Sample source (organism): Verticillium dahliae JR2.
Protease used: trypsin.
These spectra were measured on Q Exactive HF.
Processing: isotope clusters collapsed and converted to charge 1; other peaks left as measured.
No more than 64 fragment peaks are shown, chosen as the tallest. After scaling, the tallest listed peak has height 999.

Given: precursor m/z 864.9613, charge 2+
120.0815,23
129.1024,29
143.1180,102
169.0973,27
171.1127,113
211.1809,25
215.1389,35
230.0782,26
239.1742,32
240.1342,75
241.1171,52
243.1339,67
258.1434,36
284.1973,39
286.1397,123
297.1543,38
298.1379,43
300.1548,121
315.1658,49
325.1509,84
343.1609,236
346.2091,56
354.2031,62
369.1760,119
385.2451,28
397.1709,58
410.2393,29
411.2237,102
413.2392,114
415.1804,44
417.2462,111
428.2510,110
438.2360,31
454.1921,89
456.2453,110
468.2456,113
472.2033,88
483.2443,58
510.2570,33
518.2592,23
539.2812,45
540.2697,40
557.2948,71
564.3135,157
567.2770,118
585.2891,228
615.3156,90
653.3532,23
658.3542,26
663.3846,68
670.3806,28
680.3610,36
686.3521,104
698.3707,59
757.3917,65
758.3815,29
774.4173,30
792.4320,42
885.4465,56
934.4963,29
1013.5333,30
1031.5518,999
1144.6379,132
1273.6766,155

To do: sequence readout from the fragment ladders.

With a charge of 2+, the precursor at m/z 864.9613 amounts to 1727.908 Da as a neutral molecule.

Series: y; read from: C-terminus; start: water plus a proton (19.018):
y ion 346.2091: +327.1913 = residues not identified by this step
y ion 417.2462: +71.0371 = A
y ion 564.3135: +147.0673 = F
y ion 663.3846: +99.0711 = V
y ion 792.4320: +129.0474 = E
y ion 934.4963: +142.0643 = tentatively A + A
y ion 1031.5518: +97.0555 = P
y ion 1144.6379: +113.0861 = L/I
y ion 1273.6766: +129.0387 = E
Taking the last y ion from MH+ leaves 455.24 = residues not identified by this step

Here is the b series, read from the N-terminus and starting from a proton (1.007):
b ion 286.1397: +285.1324 = a gap that fits E + R, or V + W (order open)
b ion 343.1609: +57.0212 = G
b ion 456.2453: +113.0844 = L/I
b ion 585.2891: +129.0438 = E
b ion 698.3707: +113.0816 = L/I

Result: <gap 285.1324>GLELP<gap 142.0643>EVFA<gap 327.1913>, incomplete where a mass is shown. Read L as L or I.

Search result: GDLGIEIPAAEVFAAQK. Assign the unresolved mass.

GDL weighs 285.132, for the gap of 285.1324.
AA weighs 142.074, for the gap of 142.0643.
AQK weighs 327.191, for the gap of 327.1913.
Total: 1727.909 Da calculated, 1727.908 Da from the precursor.

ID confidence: firm
Explained peaks: 1031.5518 y10+; 343.1609 b4+; 585.2891 b6+; 564.3135 y5+; 1273.6766 y12+; 1144.6379 y11+; 286.1397 b3+; 300.1548 int(GIE); 369.1760 int(PAAE); 567.2770 b6-H2O+; 413.2392 int(LGIE); 468.2456 int(PAAEV); 171.1127 int(LG); 417.2462 y4+; 456.2453 b5+; 428.2510 a5+; 143.1180 int(LG-CO); 411.2237 int(EIPA); 615.3156 int(PAAEVF); 325.1509 b4-H2O+; 240.1342 int(PAA); 557.2948 a6+; 663.3846 y6+; 243.1339 int(IE); 698.3707 b7+; 346.2091 y3+; 315.1658 a4+; 792.4320 y7+; 284.1973 int(LGI); 680.3610 b7-H2O+; 258.1434 a3+; 215.1389 int(IE-CO); 438.2360 b5-H2O+; 774.4173 y7-H2O+; 1013.5333 y10-H2O+; 129.1024 y1-H2O+; 934.4963 y9+; 670.3806 a7+; 169.0973 int(PA); 120.0815 imm(F)